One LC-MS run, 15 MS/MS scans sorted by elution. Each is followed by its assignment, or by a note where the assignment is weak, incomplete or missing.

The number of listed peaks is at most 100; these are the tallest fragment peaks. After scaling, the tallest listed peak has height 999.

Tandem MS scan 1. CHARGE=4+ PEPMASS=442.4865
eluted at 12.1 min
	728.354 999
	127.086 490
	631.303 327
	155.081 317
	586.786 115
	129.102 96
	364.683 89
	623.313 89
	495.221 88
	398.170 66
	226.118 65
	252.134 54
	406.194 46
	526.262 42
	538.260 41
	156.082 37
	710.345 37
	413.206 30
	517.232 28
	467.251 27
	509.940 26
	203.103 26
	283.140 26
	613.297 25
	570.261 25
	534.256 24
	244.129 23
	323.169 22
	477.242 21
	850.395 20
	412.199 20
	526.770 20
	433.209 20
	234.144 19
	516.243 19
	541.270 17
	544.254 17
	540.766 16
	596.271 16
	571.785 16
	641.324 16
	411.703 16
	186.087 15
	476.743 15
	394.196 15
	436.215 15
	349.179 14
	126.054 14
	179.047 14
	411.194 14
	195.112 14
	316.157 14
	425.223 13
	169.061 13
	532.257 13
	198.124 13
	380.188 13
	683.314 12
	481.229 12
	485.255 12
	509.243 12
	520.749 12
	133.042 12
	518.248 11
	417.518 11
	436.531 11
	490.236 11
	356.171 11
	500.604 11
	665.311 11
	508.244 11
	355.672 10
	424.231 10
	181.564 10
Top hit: GPAGPAGPVGPVGARGPAGPQ
Assignment confidence: 0.80
Close rivals: PAGPAGPVGPVGARGPAGPQG 0.05
Different peptides fit this precursor.
Measured neutral mass: 1765.917 Da
Assigned peaks (best match):
127.086,a2
155.081,b2
198.124,a3
226.118,b3
244.129,y2
283.140,b4
323.169,int PAGP
380.188,b5
490.236,b7-H2O
508.244,b7
526.262,y6

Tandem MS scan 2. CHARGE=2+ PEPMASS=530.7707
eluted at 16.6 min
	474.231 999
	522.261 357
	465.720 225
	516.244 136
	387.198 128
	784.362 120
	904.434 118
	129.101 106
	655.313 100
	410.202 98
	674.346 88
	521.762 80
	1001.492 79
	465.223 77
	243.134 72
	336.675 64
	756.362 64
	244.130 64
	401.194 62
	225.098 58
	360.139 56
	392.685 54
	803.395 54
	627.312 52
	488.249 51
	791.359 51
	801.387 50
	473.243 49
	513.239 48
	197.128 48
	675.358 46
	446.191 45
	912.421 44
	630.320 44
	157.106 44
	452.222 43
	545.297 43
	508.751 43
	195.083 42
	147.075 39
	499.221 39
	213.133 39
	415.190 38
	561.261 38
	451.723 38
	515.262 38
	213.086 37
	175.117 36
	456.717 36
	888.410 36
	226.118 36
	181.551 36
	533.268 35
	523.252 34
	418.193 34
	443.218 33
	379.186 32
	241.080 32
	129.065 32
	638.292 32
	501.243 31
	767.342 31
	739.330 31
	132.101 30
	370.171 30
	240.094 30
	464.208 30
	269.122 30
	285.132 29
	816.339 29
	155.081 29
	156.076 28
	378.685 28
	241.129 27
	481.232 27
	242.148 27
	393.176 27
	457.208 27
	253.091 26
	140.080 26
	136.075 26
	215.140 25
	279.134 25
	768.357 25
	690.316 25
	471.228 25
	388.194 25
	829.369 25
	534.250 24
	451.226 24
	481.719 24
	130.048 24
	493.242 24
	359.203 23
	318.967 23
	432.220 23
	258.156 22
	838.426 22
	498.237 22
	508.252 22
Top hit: RTEEREQI
Assignment confidence: 0.99
PTMs: none | Molecular formula: C42H73N15O17 | Intensity explained: 35% | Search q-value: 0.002 | Measured neutral mass: 1059.527 Da | Stretches of unproven order: none
Assigned peaks:
132.101,y1
241.129,b2-NH3
242.148,y2-H2O
243.134,y2-NH3
258.156,b2
336.675,b5²⁺
359.203,a3
360.139,int TEE
370.171,b3-NH3
387.198,b3
392.685,b6-NH3²⁺
401.194,b6²⁺
415.190,int EER
456.717,b7-NH3²⁺
465.223,b7²⁺
488.249,a4
498.237,b4-H2O
499.221,b4-NH3
516.244,b4
521.762,precursor-H2O²⁺
522.261,precursor-NH3²⁺
545.297,y4
655.313,b5-NH3
674.346,y5
784.362,b6-NH3
801.387,b6
803.395,y6
904.434,y7
912.421,b7-NH3

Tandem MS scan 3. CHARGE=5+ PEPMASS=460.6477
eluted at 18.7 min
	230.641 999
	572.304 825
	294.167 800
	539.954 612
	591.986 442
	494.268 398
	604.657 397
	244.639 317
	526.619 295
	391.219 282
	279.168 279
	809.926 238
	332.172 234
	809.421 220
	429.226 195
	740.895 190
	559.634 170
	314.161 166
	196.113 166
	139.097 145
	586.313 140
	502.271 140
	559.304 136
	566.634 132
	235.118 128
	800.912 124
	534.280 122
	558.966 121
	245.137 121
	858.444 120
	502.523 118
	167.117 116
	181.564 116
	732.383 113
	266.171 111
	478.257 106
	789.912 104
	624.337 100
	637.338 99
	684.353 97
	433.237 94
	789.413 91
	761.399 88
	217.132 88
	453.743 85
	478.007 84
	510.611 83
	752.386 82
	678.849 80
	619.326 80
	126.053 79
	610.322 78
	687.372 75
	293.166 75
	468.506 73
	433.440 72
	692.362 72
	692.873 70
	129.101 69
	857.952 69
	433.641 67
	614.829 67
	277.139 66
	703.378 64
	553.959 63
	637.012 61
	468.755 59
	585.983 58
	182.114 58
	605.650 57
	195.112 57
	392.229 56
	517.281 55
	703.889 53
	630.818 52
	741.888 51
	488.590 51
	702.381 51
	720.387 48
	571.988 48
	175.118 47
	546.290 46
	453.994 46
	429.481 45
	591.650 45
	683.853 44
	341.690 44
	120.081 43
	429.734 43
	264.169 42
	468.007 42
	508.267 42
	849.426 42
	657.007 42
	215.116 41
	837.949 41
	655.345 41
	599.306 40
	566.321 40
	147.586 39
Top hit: RHPPPPPFQNQQRPPRRGH
Assignment confidence: 0.90
PTMs: none | Molecular formula: C101H155N39O24 | Intensity explained: 41% | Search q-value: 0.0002 | Measured neutral mass: 2298.202 Da | Stretches of unproven order: R1-H2, P7-F8, Q9-N10, Q11-H19
Assigned peaks:
120.081,Imm-F
147.586,b2²⁺
196.113,b3²⁺
244.639,b4²⁺
266.171,a2
277.139,b2-NH3
293.166,b5²⁺
294.167,b2
332.172,int HPP
341.690,b6²⁺
391.219,b3
429.226,int HPPP
508.267,y4-NH3
539.954,y13³⁺
566.321,y9²⁺
572.304,y14³⁺
604.657,y15³⁺
614.829,y10-NH3²⁺
637.012,y16³⁺
678.849,y11-NH3²⁺
687.372,y11²⁺
702.381,y6-NH3
752.386,y12-NH3²⁺
800.912,y13-NH3²⁺
809.421,y13²⁺
809.926,y13²⁺ 13C
849.426,y14-NH3²⁺
857.952,y14²⁺

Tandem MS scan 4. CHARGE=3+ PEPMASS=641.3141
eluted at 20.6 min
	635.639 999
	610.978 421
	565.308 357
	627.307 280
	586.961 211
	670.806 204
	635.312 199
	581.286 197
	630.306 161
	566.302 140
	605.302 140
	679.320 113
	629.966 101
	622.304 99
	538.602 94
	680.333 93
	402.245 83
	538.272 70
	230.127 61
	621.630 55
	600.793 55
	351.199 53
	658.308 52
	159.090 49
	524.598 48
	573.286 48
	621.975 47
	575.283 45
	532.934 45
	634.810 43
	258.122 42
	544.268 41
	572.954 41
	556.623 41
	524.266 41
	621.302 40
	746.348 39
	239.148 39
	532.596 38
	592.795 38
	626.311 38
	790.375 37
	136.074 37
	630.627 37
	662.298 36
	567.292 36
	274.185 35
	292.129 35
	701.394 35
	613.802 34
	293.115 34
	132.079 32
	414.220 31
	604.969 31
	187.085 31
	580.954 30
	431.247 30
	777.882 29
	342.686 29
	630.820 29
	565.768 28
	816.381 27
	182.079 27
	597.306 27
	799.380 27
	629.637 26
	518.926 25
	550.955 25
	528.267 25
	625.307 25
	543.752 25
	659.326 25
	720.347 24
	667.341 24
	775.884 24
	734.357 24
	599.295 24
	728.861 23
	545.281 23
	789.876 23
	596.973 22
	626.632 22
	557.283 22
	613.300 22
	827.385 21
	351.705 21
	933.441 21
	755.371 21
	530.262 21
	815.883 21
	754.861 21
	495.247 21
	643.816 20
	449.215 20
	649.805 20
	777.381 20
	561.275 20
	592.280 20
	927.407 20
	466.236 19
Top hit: AWRNRC[Carbamidomethyl]QNRDVRQY
Assignment confidence: 0.99
PTMs: carbamidomethylation on C6 | Molecular formula: C79H124N32O23S | Intensity explained: 40% | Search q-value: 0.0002 | Measured neutral mass: 1920.920 Da | Stretches of unproven order: A1-W2, C6-N8, R12-Q13
Assigned peaks:
136.074,Imm-Y
159.090,Imm-W
182.079,y1
230.127,a2
258.122,b2
292.129,y2-H2O
293.115,y2-NH3
342.686,b5²⁺
414.220,b3
449.215,y3-NH3
466.236,y3
528.267,b4
543.752,b8²⁺
565.308,y4
613.300,b9-NH3²⁺
635.312,precursor-H2O³⁺
635.639,precursor-NH3³⁺
667.341,b5-NH3
670.806,b10-NH3²⁺
679.320,b10²⁺
680.333,y5
720.347,b11-NH3²⁺
728.861,b11²⁺
746.348,y11-NH3²⁺
754.861,y11²⁺
827.385,b6-NH3
933.441,y7-NH3

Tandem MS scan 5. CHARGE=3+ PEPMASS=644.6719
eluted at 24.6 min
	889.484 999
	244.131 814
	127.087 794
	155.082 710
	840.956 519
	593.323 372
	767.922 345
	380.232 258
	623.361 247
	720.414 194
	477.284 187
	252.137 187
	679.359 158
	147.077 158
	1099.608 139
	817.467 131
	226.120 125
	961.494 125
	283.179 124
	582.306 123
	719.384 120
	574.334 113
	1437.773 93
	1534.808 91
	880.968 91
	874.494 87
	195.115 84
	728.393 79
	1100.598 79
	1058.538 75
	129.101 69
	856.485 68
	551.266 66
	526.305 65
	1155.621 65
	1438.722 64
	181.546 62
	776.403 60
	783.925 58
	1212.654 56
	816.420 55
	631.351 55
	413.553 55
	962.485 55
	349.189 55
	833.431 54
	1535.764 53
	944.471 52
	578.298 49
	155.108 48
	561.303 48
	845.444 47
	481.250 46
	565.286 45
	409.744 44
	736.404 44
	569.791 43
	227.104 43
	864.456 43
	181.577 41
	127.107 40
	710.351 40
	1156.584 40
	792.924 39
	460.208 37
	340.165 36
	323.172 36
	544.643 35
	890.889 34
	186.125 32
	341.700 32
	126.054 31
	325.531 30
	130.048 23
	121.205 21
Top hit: no reliable match
Measured neutral mass: 1930.994 Da

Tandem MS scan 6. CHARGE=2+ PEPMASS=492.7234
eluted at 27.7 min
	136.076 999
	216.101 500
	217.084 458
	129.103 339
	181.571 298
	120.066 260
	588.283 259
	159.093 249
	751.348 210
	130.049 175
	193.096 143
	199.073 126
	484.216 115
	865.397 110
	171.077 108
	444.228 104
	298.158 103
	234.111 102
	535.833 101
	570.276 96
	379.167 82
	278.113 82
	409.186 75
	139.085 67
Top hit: KWESGYNT
Assignment confidence: 0.85
PTMs: none | Molecular formula: C44H61N11O15 | Intensity explained: 71% | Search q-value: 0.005 | Measured neutral mass: 983.432 Da | Stretches of unproven order: K1-E3, S4-G5
Assigned peaks:
120.066,y1
136.076,Imm-Y
159.093,Imm-W
216.101,y2-H2O
217.084,y2-NH3
234.111,y2
298.158,b2-NH3
379.167,y3-H2O
444.228,b3
484.216,precursor-NH3²⁺
570.276,b5-H2O
588.283,b5
751.348,b6
865.397,b7

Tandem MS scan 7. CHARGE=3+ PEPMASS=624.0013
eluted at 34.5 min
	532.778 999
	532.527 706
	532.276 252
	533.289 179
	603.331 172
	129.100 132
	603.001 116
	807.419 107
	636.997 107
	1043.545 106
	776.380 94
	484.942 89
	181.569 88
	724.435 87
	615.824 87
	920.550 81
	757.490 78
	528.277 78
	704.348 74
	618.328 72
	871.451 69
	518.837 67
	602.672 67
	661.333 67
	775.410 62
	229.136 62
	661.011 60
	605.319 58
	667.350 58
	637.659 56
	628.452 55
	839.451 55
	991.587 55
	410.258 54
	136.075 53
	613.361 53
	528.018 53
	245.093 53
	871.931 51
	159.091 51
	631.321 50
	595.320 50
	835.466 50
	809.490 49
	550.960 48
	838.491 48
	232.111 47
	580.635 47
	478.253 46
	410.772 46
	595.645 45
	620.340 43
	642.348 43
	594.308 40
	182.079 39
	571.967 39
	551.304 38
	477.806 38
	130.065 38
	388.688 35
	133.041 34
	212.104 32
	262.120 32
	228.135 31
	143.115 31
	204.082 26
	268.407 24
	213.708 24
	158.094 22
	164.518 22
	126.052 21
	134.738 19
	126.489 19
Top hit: KKC[Carbamidomethyl]VDTM[Oxidation]AYEKRVLI
Assignment confidence: 0.90
PTMs: carbamidomethylation on C3 and oxidation on M7 | Molecular formula: C81H140N22O24S2 | Intensity explained: 13% | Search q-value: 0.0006 | Measured neutral mass: 1868.982 Da | Stretches of unproven order: C3-D5, T6-M7, K11-I15
Assigned peaks:
129.100,b2²⁺
133.041,Imm-C(cam)
136.075,Imm-Y
618.328,precursor-NH3³⁺
620.340,y10²⁺
628.452,y5
631.321,b5
757.490,y6
839.451,y14-CH4SO²⁺
871.451,y14²⁺
920.550,y7
991.587,y8

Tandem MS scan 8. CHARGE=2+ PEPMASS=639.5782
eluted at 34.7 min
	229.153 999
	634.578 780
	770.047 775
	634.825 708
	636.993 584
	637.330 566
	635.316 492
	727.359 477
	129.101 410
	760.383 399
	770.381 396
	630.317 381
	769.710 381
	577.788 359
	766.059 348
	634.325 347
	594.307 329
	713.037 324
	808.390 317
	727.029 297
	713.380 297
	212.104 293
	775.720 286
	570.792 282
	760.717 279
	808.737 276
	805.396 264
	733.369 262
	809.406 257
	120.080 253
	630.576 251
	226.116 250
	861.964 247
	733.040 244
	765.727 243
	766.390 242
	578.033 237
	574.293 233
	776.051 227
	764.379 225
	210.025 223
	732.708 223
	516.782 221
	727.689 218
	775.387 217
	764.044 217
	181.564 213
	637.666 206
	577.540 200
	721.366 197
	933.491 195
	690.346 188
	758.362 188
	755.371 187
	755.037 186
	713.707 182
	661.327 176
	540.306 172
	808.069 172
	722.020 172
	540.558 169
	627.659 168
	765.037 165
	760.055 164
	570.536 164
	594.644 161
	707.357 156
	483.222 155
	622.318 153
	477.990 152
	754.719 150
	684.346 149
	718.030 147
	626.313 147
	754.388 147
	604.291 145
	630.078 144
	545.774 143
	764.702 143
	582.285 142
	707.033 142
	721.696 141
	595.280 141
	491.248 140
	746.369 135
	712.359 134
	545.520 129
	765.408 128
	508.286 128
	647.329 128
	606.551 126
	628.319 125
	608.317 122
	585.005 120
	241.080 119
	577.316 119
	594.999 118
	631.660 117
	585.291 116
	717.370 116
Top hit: unidentified
Measured neutral mass: 1277.142 Da

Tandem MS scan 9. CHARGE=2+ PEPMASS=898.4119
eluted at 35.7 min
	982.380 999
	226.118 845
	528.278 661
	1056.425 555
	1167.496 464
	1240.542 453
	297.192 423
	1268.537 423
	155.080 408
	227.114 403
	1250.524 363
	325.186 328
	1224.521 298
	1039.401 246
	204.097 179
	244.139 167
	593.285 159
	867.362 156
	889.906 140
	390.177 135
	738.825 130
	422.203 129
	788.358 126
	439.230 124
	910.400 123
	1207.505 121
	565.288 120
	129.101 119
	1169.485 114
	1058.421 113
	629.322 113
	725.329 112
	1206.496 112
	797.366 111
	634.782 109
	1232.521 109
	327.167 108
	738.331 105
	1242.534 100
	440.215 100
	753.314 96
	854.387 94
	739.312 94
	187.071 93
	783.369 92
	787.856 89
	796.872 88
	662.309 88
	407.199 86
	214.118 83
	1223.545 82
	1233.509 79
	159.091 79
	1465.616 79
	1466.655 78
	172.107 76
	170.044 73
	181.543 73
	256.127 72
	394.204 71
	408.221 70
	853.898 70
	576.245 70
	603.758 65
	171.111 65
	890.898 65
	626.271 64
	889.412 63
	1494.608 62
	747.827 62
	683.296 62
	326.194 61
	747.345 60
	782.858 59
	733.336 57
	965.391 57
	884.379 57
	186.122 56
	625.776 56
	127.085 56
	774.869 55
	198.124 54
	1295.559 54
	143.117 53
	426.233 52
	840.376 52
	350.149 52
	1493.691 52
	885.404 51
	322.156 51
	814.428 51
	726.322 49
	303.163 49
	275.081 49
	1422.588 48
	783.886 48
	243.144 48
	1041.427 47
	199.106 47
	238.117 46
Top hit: SRYWC[Carbamidomethyl]NDGKTPGAVNA
Assignment confidence: 0.99
PTMs: carbamidomethylation on C5 | Molecular formula: C76H114N24O25S | Intensity explained: 65% | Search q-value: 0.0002 | Measured neutral mass: 1794.809 Da | Stretches of unproven order: S1-R2, G12-A13
Assigned peaks:
127.085,int PG-CO
143.117,int AV-CO
155.080,int PG
159.091,Imm-W
171.111,int AV
186.122,int GK
187.071,y2-NH3
199.106,int TP
204.097,y2
214.118,int VN
226.118,int PGA
227.114,b2-NH3
238.117,int TPG-H2O
244.139,b2
256.127,int TPG
275.081,int C[Carbamidomethyl]N
303.163,y3
322.156,int YW-CO
325.186,int PGAV
327.167,int TPGA
350.149,int YW
390.177,b3-NH3
407.199,b3
439.230,int PGAVN
528.278,y6
565.288,a4
576.245,b4-NH3
593.285,b4
625.776,b10-H2O²⁺
626.271,b10-NH3²⁺
629.322,y7
634.782,b10²⁺
683.296,b11²⁺
738.331,b13-H2O²⁺
738.825,b13-NH3²⁺
747.345,b13²⁺
753.314,b5
787.856,b14-H2O²⁺
788.358,b14-NH3²⁺
796.872,b14²⁺
814.428,y9
853.898,b15²⁺
867.362,b6
889.412,precursor-H2O²⁺
889.906,precursor-NH3²⁺
982.380,b7
1039.401,b8
1167.496,b9
1240.542,a10
1250.524,b10-H2O
1268.537,b10

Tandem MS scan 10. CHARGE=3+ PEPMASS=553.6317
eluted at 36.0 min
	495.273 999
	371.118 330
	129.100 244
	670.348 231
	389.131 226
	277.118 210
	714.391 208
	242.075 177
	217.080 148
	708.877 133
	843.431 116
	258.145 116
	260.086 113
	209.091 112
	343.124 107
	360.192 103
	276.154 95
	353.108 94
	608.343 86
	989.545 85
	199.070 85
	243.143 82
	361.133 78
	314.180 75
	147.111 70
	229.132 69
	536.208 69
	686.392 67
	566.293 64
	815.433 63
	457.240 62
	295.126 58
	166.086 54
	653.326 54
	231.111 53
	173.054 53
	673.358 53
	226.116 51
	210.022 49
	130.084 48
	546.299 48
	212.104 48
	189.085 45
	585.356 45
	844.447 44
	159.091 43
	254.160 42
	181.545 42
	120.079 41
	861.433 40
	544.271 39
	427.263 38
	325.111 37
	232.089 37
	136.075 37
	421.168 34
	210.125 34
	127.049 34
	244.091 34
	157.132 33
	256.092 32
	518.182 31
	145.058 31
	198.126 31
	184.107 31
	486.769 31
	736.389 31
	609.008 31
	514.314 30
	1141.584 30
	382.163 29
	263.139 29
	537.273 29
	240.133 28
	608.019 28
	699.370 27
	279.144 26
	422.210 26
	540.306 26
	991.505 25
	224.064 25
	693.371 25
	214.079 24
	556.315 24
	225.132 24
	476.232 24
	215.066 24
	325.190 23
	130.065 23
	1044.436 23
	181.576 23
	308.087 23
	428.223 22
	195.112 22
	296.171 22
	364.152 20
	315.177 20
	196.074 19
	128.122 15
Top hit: NKAIQDPRLFAEEK
Assignment confidence: 0.99
PTMs: none | Molecular formula: C73H119N21O23 | Intensity explained: 40% | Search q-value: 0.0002 | Measured neutral mass: 1657.873 Da | Stretches of unproven order: N1-K2, Q5-D6, P7-R8, L9-F10, A11-E12
Assigned peaks:
120.079,Imm-F
129.100,y1-H2O
130.084,y1-NH3
147.111,y1
225.132,b2-H2O
226.116,b2-NH3
243.143,b2
258.145,y2-H2O
276.154,y2
296.171,b3-H2O
314.180,b3
427.263,b4
476.232,y4
486.769,y8-NH3²⁺
495.273,y8²⁺
514.314,int PRLF
544.271,y9-NH3²⁺
653.326,b6-NH3
670.348,b6
673.358,y11²⁺
708.877,y12²⁺
714.391,int PRLFAE
736.389,y6
989.545,y8

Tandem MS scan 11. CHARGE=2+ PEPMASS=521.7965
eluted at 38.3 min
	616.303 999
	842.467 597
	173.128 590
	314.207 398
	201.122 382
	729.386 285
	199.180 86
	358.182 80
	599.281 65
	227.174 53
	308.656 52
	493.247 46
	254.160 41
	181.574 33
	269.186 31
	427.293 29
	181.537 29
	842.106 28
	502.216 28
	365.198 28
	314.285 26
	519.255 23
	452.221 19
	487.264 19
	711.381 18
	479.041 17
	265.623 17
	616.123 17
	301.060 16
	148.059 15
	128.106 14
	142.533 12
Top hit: no reliable match
Measured neutral mass: 1041.578 Da

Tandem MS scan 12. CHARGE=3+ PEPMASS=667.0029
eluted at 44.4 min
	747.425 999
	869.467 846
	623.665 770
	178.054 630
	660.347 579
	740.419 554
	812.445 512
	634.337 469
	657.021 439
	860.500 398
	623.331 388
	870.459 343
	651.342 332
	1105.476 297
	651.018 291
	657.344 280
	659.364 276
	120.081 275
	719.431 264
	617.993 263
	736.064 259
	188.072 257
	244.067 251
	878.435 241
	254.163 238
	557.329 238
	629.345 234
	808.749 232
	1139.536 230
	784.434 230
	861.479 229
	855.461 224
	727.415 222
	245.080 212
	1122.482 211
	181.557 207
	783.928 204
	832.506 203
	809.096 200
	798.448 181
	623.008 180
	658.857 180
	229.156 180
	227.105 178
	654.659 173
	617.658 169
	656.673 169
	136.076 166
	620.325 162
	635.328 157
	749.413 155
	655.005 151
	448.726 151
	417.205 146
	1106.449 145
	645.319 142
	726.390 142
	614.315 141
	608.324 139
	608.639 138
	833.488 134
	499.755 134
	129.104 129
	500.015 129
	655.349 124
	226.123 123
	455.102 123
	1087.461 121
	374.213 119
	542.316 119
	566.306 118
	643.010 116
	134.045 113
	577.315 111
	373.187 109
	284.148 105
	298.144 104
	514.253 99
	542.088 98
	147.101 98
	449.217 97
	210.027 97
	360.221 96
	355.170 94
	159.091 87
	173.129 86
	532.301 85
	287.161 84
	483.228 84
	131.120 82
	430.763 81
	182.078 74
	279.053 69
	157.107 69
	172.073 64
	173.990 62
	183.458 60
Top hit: RPPPEGLLPRPPGDSGNQD
Assignment confidence: 0.99
PTMs: none | Molecular formula: C85H135N27O29 | Intensity explained: 31% | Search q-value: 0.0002 | Measured neutral mass: 1997.987 Da | Stretches of unproven order: R1-P2, P3-E5, P9-R10, P11-D14
Assigned peaks:
134.045,y1
245.080,y2-NH3
254.163,b2
374.213,b7²⁺
430.763,b8²⁺
557.329,b10²⁺
577.315,b5
620.325,int PRPPGD
634.337,b6
719.431,a7
740.419,b14²⁺
747.425,b7
783.928,b15²⁺
784.434,b15²⁺ 13C
812.445,b16²⁺
832.506,a8
860.500,b8
869.467,b17²⁺
1122.482,y11-NH3
1139.536,y11

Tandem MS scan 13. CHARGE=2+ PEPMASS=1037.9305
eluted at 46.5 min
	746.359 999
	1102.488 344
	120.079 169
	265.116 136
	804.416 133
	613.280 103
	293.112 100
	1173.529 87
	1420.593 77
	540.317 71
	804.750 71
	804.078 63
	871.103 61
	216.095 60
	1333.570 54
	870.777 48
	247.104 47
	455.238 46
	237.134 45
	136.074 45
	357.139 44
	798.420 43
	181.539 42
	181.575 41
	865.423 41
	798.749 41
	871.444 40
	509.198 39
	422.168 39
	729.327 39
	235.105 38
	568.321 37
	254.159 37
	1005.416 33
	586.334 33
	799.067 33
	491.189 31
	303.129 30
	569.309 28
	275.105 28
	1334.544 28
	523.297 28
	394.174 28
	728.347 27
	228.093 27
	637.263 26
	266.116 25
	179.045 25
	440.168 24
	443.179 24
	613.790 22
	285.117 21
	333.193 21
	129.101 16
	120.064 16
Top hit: EYFSQSC[Carbamidomethyl]APGSDPRSNLC[Carbamidomethyl]
Assignment confidence: 0.90
PTMs: carbamidomethylation on C7 and carbamidomethylation on C18 | Molecular formula: C85H127N25O32S2 | Intensity explained: 66% | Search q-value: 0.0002 | Measured neutral mass: 2073.846 Da | Stretches of unproven order: E1-Y2, F3-Q5, P9-D12, P13-L17
Assigned peaks:
120.079,Imm-F
136.074,Imm-Y
179.045,y1
216.095,int SQ
235.105,int FS
254.159,int PR
265.116,a2
275.105,b2-H2O
285.117,int SQS-H2O
293.112,b2
303.129,int SQS
357.139,int PGSD
422.168,b3-H2O
455.238,int PRSN
509.198,b4-H2O
568.321,int PRSNL
637.263,b5-H2O
728.347,y6-H2O
729.327,y6-NH3
746.359,y6
1102.488,y10
1173.529,y11
1333.570,y12
1420.593,y13

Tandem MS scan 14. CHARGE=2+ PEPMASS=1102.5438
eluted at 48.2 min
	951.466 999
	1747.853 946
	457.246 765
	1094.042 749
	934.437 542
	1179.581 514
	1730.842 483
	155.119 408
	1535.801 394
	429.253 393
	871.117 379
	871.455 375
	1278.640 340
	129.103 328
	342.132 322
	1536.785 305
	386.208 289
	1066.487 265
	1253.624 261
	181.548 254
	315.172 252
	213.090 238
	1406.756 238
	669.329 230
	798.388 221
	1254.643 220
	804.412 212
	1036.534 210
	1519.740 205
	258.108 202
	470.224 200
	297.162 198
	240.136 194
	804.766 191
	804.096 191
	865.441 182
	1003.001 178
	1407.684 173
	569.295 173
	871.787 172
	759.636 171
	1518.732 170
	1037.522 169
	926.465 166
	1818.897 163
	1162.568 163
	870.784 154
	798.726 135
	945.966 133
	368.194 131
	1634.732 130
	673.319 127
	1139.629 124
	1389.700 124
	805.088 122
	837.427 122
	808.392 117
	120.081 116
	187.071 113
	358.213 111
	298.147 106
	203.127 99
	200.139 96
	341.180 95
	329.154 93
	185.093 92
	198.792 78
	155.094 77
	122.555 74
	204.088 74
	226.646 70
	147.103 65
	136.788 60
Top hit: KADAAPDEKVLDSGFREIEN
Assignment confidence: 0.99
PTMs: none | Molecular formula: C94H150N26O35 | Intensity explained: 64% | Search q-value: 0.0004 | Measured neutral mass: 2203.073 Da | Stretches of unproven order: K1-A2, P6-D7, S13-E19
Assigned peaks:
120.081,Imm-F
185.093,int PD-CO
200.139,b2
213.090,int PD
240.136,int AAP
297.162,b3-H2O
298.147,b3-NH3
315.172,b3
342.132,int PDE
358.213,a4
368.194,b4-H2O
386.208,b4
429.253,a5
457.246,b5
569.295,int PDEKV
669.329,b7
865.441,y15-H2O²⁺
926.465,b9
934.437,y8-NH3
951.466,y8
1003.001,y18²⁺
1036.534,b19²⁺
1066.487,y9
1094.042,precursor-NH3²⁺
1162.568,y10-NH3
1179.581,y10
1253.624,b12
1278.640,y11
1389.700,y12-NH3
1406.756,y12
1518.732,y13-NH3
1519.740,y13-NH3 13C
1535.801,y13
1730.842,y15-NH3
1747.853,y15
1818.897,y16

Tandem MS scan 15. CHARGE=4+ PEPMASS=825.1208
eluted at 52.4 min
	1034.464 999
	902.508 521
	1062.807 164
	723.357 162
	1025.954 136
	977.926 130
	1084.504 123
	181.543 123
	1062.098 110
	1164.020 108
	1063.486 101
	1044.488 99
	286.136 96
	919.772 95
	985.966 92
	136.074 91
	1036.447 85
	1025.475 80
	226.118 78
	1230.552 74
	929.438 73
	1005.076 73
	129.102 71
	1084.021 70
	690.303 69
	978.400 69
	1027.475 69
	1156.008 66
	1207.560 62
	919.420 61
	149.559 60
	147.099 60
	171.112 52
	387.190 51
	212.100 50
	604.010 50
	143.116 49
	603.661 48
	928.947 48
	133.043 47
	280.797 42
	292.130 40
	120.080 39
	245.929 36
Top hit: no reliable match
Measured neutral mass: 3296.454 Da

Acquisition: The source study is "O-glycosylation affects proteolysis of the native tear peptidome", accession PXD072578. The specimen is from Homo sapiens. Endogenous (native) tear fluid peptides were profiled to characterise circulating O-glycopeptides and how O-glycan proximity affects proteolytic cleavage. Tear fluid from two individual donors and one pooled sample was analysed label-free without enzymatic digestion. The sample: material: tear fluid; extract: endogenous peptides (10 kDa filtrate). These peptides were analyzed without prior protease digestion. Acquisition: HCD on Orbitrap Eclipse.